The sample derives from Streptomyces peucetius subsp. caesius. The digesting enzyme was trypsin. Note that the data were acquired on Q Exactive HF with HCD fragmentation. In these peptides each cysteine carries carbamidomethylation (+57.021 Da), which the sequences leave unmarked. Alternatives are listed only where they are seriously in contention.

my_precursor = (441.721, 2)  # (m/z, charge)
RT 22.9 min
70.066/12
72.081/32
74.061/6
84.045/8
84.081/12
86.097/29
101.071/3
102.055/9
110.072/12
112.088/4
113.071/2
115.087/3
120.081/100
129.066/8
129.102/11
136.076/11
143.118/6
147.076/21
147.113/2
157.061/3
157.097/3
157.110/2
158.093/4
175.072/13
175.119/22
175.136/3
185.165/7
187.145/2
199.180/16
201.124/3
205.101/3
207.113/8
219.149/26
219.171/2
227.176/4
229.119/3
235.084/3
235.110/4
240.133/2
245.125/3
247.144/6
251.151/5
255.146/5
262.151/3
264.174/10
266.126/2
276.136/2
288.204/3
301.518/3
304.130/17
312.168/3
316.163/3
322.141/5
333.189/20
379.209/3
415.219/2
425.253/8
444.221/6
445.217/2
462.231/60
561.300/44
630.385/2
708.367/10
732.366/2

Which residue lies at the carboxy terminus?
Arginine [R].

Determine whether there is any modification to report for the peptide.
None to report.

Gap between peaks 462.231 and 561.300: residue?
The residue matching the gap of 99.069 is valine (V), residue mass 99.068.

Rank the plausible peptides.
SSFVEASR (secure, 99%)

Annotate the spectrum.
72.081 [V immonium] | 84.045 [E-H2O immonium] | 102.055 [E immonium] | 112.088 [R-NH3 immonium] | 120.081 [F immonium] | 147.076 [a2] | 157.061 [b2-H2O] | 157.110 [y1-H2O] | 158.093 [y1-NH3] | 175.072 [b2] | 175.119 [y1] | 201.124 [int VE-CO] | 207.113 [int SF-CO] | 219.149 [int FV-CO] | 229.119 [int VE] | 235.110 [int SF] | 245.125 [y2-NH3] | 247.144 [int FV] | 262.151 [y2] | 304.130 [b3-H2O] | 316.163 [y3-NH3] | 322.141 [b3] | 333.189 [y3] | 444.221 [y4-H2O] | 462.231 [y4] | 561.300 [y5] | 708.367 [y6]

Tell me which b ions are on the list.
b2 and b3.

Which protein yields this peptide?
Glutamine-dependent NAD(+) synthetase (nadE, A0ABY6I461), residues 59 to 66.